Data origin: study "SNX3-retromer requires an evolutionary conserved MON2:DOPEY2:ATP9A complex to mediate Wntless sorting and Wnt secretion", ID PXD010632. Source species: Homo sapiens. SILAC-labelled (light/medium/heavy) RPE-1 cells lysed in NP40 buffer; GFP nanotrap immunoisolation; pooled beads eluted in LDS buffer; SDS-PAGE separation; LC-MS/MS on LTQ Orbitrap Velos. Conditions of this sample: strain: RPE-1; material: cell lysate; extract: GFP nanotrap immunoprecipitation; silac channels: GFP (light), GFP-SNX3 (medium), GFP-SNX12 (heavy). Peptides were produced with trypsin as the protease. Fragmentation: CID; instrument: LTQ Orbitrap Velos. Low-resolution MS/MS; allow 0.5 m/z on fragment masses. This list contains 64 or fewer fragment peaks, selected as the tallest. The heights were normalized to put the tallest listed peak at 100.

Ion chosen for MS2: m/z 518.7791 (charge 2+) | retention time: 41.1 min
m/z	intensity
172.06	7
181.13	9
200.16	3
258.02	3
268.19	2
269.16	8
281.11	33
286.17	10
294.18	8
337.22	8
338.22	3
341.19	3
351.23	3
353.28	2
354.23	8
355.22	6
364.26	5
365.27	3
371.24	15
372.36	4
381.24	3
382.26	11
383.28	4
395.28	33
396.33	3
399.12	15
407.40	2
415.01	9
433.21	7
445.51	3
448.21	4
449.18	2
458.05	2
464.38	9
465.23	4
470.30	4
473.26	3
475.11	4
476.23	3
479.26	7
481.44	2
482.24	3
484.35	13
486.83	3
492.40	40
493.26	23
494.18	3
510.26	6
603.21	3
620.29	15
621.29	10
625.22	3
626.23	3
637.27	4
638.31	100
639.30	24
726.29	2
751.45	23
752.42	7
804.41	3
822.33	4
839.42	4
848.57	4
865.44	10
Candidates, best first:
- GNNLQDTLR[+6.0201]	high
Modifications: a heavy SILAC label on R9
Theoretical neutral mass: 1035.5405 Da
Share of listed intensity explained: 51%
Backbone bonds with an ion: 6 of 8
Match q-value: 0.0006
Residues the ladder does not order: G1-N2, Q5-D6
Interpreted peaks: 172.06 (b2); 181.13 (y1); 258.02 (a3); 268.19 (b3-H2O); 269.16 (b3-NH3); 286.17 (b3); 294.18 (y2); 381.24 (b4-H2O); 382.26 (b4-NH3); 395.28 (y3); 396.33 (y3 iso1); 399.12 (b4); 620.29 (y5-H2O); 625.22 (b6-NH3); 638.31 (y5); 639.30 (y5 iso1); 726.29 (b7-NH3); 751.45 (y6); 752.42 (y6 iso1); 839.42 (b8-NH3); 865.44 (y7)